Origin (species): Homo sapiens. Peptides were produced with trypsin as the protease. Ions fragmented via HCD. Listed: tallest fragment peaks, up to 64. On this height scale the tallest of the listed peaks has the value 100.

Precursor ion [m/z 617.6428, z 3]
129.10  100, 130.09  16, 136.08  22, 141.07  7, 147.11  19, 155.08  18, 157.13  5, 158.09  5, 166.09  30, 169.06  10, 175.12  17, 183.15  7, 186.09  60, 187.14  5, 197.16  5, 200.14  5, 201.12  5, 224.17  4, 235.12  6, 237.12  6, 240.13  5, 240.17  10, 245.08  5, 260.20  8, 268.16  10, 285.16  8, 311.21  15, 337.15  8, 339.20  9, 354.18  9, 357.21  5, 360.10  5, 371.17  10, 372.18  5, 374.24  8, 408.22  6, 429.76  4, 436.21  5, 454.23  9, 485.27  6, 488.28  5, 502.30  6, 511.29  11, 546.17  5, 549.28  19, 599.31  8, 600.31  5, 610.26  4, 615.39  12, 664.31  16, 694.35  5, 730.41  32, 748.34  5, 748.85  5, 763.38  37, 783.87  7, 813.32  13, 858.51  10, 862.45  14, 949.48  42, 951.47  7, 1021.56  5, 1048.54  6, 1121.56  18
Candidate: [Carbamyl]-KLADDEDYKDIQNLK
Est. probability: 0.99
Formula: C79H127N21O30; Calculated mass: 1849.9058 Da; Share of listed intensity explained: 40%; Bond coverage: 9 of 14; Source protein: Spectrin alpha chain, erythrocytic 1 (SPTA1, P02549); Stretches of unproven order: K1-L2, A3-D7
Ion assignments: 147.11 -> y1 | 260.20 -> y2 | 374.24 -> y3 | 502.30 -> y4 | 615.39 -> y5 | 730.41 -> y6 | 858.51 -> y7 | 429.76 -> y7^2+ | 1021.56 -> y8 | 511.29 -> y8^2+ | 783.87 -> y13^2+ | 129.10 -> y1-H2O | 130.09 -> y1-NH3 | 357.21 -> y3-NH3 | 485.27 -> y4-NH3 | 268.16 -> b2-NH3 | 339.20 -> b3-NH3 | 454.23 -> b4-NH3 | 813.32 -> b7-NH3 | 610.26 -> b10-NH3^2+ | 360.10 -> internal DDE | 136.08 -> immonium Y